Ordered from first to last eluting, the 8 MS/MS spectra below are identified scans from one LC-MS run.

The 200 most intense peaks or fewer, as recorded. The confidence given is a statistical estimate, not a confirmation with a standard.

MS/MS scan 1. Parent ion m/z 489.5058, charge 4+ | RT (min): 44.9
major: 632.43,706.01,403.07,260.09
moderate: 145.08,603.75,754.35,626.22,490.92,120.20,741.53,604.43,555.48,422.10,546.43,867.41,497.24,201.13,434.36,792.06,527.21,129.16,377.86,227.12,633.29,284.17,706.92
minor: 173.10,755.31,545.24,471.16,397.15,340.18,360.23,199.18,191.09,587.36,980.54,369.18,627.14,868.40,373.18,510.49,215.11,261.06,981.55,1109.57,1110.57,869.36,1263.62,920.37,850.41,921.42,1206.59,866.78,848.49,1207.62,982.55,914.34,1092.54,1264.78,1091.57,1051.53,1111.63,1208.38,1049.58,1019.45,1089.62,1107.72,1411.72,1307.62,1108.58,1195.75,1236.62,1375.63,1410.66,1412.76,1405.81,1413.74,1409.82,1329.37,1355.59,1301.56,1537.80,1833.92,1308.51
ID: SGDLTAFGPELLKEHNAR (0.99)
Explained intensity: 73%
Fragment assignments: 632.43 -> y11++; 706.01 -> y12++; 403.07 -> y10+++; 260.09 -> b3; 145.08 -> b2; 603.75 -> y10++; 754.35 -> y6; 626.22 -> y5; 120.20 -> F immonium; 741.53 -> y13++; 555.48 -> y9++; 422.10 -> y11+++; 546.43 -> y9-H2O++; 867.41 -> y7; 497.24 -> y4; 434.36 -> y7++; 792.06 -> y14++; 527.21 -> b6-H2O; 377.86 -> y6++; 755.31 -> y6 isotope; 545.24 -> b6; 471.16 -> y12+++; 360.23 -> y3; 980.54 -> y8; 627.14 -> y5 isotope; 868.40 -> y7 isotope; 373.18 -> b4; 981.55 -> y8 isotope; 1109.57 -> y9; 1110.57 -> y9 isotope; 1263.62 -> y11; 1206.59 -> y10; 1207.62 -> y10 isotope; 1264.78 -> y11 isotope

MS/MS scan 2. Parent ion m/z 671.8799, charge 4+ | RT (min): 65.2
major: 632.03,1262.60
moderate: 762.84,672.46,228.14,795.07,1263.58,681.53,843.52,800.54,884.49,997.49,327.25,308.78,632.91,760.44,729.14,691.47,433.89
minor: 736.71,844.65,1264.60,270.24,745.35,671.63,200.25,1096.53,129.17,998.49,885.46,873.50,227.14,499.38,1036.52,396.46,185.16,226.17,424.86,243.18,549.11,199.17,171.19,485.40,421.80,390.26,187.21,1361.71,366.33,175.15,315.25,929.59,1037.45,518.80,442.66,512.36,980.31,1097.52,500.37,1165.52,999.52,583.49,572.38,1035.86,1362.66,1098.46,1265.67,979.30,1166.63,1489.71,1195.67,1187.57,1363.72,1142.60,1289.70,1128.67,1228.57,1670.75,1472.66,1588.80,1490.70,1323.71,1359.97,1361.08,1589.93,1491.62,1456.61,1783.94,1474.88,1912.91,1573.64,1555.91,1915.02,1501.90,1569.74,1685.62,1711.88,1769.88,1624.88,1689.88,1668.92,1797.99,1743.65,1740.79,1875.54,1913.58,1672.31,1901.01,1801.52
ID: NKPATLSTGLVIQVPEYLSAGEKIR (0.85)
Explained intensity: 39%
Fragment assignments: 632.03 -> y11++; 1262.60 -> y11; 1263.58 -> y11 isotope; 681.53 -> y12++; 997.49 -> b19-H2O++; 760.44 -> y7; 736.71 -> y13-H2O++ or y13-NH3++; 270.24 -> y2-H2O; 745.35 -> y13++; 873.50 -> y8; 1036.52 -> y9; 226.17 -> b2-NH3; 243.18 -> b2; 1361.71 -> y12; 175.15 -> y1; 1037.45 -> y9 isotope; 518.80 -> y9++; 512.36 -> b5; 1165.52 -> y10; 583.49 -> y10++; 1362.66 -> y12 isotope; 1166.63 -> y10 isotope; 1195.67 -> b12

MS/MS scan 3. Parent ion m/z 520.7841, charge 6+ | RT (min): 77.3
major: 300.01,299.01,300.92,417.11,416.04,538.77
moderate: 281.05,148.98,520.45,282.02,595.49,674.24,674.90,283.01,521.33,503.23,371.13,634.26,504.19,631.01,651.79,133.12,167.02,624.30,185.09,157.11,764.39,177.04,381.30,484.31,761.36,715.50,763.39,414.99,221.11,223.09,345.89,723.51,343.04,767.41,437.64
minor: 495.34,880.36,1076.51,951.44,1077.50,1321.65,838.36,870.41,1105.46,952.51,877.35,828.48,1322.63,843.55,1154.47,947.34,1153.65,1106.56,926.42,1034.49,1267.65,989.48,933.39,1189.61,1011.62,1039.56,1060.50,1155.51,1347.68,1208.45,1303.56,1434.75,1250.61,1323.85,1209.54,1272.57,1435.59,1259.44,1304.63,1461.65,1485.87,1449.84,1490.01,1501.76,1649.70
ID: IADALASAAGHLDDLPGALSALSDLHAHKLR (0.99)
Explained intensity: 38%
Source protein: Alpha-globin (Hbat1, A8DUV1)
Organism: Mus musculus
Fragment assignments: 300.01 -> b3; 416.04 -> y3; 538.77 -> y9++; 595.49 -> y10++; 674.24 -> y12++; 371.13 -> b4; 631.01 -> y11++; 167.02 -> b2-H2O; 624.30 -> y5; 185.09 -> b2; 157.11 -> a2 or y1-H2O; 381.30 -> y6++; 484.31 -> b5; 761.36 -> y6; 343.04 -> a4; 437.64 -> y7++; 495.34 -> y8++; 1076.51 -> y9; 1321.65 -> b14; 1322.63 -> b14 isotope; 843.55 -> y16++; 989.48 -> y8; 1189.61 -> y10; 1347.68 -> y12

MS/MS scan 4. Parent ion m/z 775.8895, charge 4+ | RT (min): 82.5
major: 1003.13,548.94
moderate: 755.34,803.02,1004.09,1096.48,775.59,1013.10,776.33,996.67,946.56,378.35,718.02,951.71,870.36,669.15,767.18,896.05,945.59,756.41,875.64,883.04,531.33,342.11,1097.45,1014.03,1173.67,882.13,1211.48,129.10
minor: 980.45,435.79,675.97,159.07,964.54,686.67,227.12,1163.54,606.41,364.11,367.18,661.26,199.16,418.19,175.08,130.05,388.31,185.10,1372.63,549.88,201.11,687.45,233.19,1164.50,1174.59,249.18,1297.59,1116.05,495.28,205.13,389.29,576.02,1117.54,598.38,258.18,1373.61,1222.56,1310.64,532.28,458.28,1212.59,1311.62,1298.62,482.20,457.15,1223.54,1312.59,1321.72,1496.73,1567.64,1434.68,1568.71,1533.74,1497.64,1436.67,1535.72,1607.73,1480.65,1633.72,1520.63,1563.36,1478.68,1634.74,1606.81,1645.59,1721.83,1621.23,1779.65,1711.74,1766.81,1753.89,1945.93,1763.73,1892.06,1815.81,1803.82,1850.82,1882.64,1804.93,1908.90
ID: IGLAEEIRHMFHVAWVDPEDPYKGYK (0.98)
Explained intensity: 54%
Source protein: Acetyl-CoA carboxylase 1 (Acaca, Q5SWU9)
Organism: Mus musculus
Fragment assignments: 1003.13 -> b17++; 548.94 -> y9++; 755.34 -> y6; 803.02 -> b14++; 1096.48 -> y9; 996.67 -> y25+++; 378.35 -> y6++; 718.02 -> b12++; 870.36 -> y7; 669.15 -> b17+++; 767.18 -> b13++; 896.05 -> b15++; 945.59 -> b16++; 756.41 -> y6 isotope; 1097.45 -> y9 isotope; 1173.67 -> b20++; 1211.48 -> y10; 129.10 -> y1-H2O; 435.79 -> y7++; 159.07 -> W immonium; 606.41 -> y10++; 367.18 -> y3; 1297.59 -> b11; 1116.05 -> b19++; 495.28 -> y4; 576.02 -> b10++; 1222.56 -> b21++; 1310.64 -> y11; 1212.59 -> y10 isotope; 1311.62 -> y11 isotope; 1298.62 -> b11 isotope; 1496.73 -> y12; 1567.64 -> y13; 1568.71 -> y13 isotope; 1533.74 -> b13; 1497.64 -> y12 isotope; 1803.82 -> y15; 1804.93 -> y15 isotope

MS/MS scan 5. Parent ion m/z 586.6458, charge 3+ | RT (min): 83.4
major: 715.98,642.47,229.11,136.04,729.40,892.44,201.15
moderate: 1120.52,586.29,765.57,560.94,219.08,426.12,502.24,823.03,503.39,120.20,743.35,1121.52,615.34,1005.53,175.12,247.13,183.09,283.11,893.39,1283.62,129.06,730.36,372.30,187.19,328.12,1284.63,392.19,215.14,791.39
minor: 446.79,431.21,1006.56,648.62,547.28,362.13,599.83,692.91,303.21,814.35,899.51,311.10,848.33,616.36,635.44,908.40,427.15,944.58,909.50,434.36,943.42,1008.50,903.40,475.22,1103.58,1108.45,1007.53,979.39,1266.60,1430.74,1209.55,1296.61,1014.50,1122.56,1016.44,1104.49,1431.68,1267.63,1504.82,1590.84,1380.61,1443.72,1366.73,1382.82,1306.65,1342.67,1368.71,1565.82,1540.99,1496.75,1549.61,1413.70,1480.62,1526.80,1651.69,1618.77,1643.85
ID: LDVFYDLYNLAQKR (0.99)
Explained intensity: 65%
Fragment assignments: 715.98 -> y11++; 642.47 -> y10++; 229.11 -> b2; 136.04 -> Y immonium; 729.40 -> y6; 892.44 -> y7; 201.15 -> a2; 1120.52 -> y9; 765.57 -> y12++; 560.94 -> y9++; 502.24 -> y4; 823.03 -> y13++; 120.20 -> F immonium; 1121.52 -> y9 isotope; 615.34 -> y5; 1005.53 -> y8; 175.12 -> y1; 893.39 -> y7 isotope; 1283.62 -> y10; 730.36 -> y6 isotope; 328.12 -> b3; 1284.63 -> y10 isotope; 446.79 -> y7++; 431.21 -> y3; 1006.56 -> y8 isotope; 303.21 -> y2; 814.35 -> y13-NH3++ or y13-H2O++; 848.33 -> b7-H2O; 616.36 -> y5 isotope; 475.22 -> b4; 1103.58 -> y9-NH3; 1266.60 -> y10-NH3; 1430.74 -> y11; 1104.49 -> y9-NH3 isotope; 1431.68 -> y11 isotope; 1267.63 -> y10-NH3 isotope

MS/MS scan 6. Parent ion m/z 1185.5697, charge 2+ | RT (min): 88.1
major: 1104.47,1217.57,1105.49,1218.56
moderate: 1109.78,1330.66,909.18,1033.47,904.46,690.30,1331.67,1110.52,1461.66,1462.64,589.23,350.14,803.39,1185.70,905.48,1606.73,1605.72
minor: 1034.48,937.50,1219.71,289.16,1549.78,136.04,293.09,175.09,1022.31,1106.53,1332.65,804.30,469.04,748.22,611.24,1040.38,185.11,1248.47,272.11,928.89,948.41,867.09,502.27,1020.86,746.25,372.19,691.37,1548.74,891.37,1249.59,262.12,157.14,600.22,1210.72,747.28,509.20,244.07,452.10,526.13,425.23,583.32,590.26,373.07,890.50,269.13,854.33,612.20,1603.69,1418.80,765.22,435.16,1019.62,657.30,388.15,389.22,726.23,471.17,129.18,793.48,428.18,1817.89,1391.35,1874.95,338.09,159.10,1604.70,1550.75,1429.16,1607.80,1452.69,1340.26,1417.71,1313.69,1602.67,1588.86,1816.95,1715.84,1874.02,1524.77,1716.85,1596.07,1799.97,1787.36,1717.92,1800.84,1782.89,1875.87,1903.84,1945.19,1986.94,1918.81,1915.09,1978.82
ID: YEGFGPNGSMIIAETLTSNVNR (0.99)
Explained intensity: 63%
Fragment assignments: 1104.47 -> y10; 1217.57 -> y11; 1105.49 -> y10 isotope; 1218.56 -> y11 isotope; 1330.66 -> y12; 909.18 -> b9 or y17++; 1033.47 -> y9; 904.46 -> y8; 690.30 -> y6; 1331.67 -> y12 isotope; 1461.66 -> y13; 1462.64 -> y13 isotope; 589.23 -> y5; 350.14 -> b3; 803.39 -> y7; 905.48 -> y8 isotope; 1606.73 -> y15 isotope; 1605.72 -> y15; 1034.48 -> y9 isotope; 937.50 -> y18++; 289.16 -> y2; 293.09 -> b2; 175.09 -> y1; 1022.31 -> b10-H2O; 748.22 -> b7-NH3; 1040.38 -> b10; 1248.47 -> b12-H2O; 272.11 -> y2-NH3; 502.27 -> y4; 691.37 -> y6 isotope; 1548.74 -> y14; 891.37 -> b9-H2O; 1249.59 -> b12-H2O isotope; 157.14 -> y1-H2O; 600.22 -> y11-H2O++; 526.13 -> a5; 590.26 -> y5 isotope; 765.22 -> b7; 388.15 -> y3; 1313.69 -> y12-NH3; 1588.86 -> y15-NH3; 1816.95 -> y17; 1874.02 -> y18; 1799.97 -> y17-NH3; 1800.84 -> y17-NH3 isotope

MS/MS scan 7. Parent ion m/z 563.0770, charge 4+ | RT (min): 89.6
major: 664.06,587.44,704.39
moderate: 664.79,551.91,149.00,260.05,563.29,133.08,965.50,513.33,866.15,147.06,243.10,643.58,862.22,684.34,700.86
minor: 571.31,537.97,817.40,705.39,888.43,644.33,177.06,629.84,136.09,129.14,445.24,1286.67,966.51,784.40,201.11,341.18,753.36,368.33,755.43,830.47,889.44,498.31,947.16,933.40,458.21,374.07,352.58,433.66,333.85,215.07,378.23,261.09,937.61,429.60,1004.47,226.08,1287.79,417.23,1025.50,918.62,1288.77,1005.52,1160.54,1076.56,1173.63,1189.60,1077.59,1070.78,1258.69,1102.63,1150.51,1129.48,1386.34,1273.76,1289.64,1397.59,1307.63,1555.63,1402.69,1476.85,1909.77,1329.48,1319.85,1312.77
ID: MQPGITLRDLVHAIPLYAIK (0.99)
Explained intensity: 37%
Fragment assignments: 664.06 -> y18+++ or b18+++; 704.39 -> y6; 260.05 -> b2 or y2; 513.33 -> y9++; 147.06 -> y1; 243.10 -> y2-NH3 or b2-NH3; 862.22 -> y15++; 817.40 -> y7; 705.39 -> y6 isotope; 888.43 -> y8; 136.09 -> Y immonium; 445.24 -> y8++; 755.43 -> y13++; 889.44 -> y8 isotope; 947.16 -> y17++; 352.58 -> y6++; 1025.50 -> y9; 918.62 -> y16++

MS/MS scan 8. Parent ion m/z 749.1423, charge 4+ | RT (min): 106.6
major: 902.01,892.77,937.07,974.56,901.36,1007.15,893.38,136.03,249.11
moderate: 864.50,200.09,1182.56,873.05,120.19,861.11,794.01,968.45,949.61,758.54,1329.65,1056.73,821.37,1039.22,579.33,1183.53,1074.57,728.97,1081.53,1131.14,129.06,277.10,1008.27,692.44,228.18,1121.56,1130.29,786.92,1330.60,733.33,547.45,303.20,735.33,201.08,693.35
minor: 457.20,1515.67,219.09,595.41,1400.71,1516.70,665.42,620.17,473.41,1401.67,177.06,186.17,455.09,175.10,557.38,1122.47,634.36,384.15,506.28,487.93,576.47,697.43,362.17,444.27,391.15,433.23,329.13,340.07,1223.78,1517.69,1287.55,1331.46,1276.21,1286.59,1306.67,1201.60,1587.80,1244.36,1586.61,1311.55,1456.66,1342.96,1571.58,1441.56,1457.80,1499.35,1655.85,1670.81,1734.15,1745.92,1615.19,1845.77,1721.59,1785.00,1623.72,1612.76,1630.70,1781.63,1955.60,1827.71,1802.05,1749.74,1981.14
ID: LYNDKVIAGFAGGTADAFTLFELFERK (0.99)
Explained intensity: 52%
Fragment assignments: 937.07 -> y17++; 974.56 -> b9; 901.36 -> y16++; 136.03 -> Y immonium; 249.11 -> a2; 1182.56 -> y9; 873.05 -> y15++; 120.19 -> F immonium; 794.01 -> y13++; 968.45 -> y7; 758.54 -> y12++; 1329.65 -> y10; 821.37 -> y6; 1039.22 -> y19++; 579.33 -> y4; 1183.53 -> y9 isotope; 1074.57 -> y20++; 1081.53 -> y8; 1131.14 -> y21++; 129.06 -> y1-H2O; 277.10 -> b2; 692.44 -> y5; 1121.56 -> b10; 1330.60 -> y10 isotope; 733.33 -> b6; 303.20 -> y2; 1515.67 -> y12; 1400.71 -> y11; 1516.70 -> y12 isotope; 665.42 -> y10++; 1401.67 -> y11 isotope; 1122.47 -> b10 isotope; 634.36 -> b5; 506.28 -> b4; 487.93 -> b9++; 391.15 -> b3; 1306.67 -> b13; 1311.55 -> y10-H2O

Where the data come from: The digest was prepared with trypsin. Fragmentation was carried out by HCD, with Orbitrap Fusion as the instrument. Fragment masses are of low resolution, good to about 0.5 m/z.